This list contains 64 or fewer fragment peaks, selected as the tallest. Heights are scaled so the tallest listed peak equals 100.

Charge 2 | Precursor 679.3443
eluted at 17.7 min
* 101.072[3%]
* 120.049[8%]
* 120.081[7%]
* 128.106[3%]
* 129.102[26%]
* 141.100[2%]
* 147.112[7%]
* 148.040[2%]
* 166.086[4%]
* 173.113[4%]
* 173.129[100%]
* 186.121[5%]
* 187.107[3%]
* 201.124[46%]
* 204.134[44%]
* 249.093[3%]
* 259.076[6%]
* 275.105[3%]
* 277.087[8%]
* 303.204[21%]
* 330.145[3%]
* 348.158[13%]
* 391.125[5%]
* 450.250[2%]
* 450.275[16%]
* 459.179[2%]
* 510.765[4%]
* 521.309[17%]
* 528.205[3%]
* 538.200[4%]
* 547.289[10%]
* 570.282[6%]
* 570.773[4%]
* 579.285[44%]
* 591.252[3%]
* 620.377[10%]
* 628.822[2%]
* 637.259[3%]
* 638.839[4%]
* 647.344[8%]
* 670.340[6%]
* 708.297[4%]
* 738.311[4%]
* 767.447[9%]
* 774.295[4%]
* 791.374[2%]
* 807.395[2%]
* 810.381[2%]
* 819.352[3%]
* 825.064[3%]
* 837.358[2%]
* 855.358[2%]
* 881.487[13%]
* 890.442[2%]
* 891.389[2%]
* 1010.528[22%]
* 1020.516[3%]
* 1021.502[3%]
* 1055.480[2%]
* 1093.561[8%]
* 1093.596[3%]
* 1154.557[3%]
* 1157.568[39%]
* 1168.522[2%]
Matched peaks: 147.112 y1, 204.134 y2, 303.204 y3, 450.275 y4, 521.309 y5, 620.377 y6, 767.447 y7, 881.487 y8, 1010.528 y9, 1157.568 y10, 579.285 y10^2+, 628.822 y11^2+, 201.124 b2, 348.158 b3, 591.252 b5, 738.311 b6, 1055.480 b9, 1154.557 b10, 129.102 y1-H2O, 187.107 y2-NH3, 1093.561 y10-CH4SO, 547.289 y10-CH4SO^2+, 570.282 y10-H2O^2+, 570.773 y10-NH3^2+, 330.145 b3-H2O, 891.389 b8-NH3, 173.129 a2, 647.344 p-CH4SO^2+, 670.340 p-H2O^2+, 249.093 internal M[Oxidation]E-CO, 259.076 internal M[Oxidation]E-H2O, 277.087 internal M[Oxidation]E, 538.200 internal M[Oxidation]ENF, 120.081 immonium F
ID: TVM[Oxidation]ENFVAFVGK 0.99
Chemical formula: C62H96N14O18S

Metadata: Protease used: trypsin. The fragmentation method was HCD.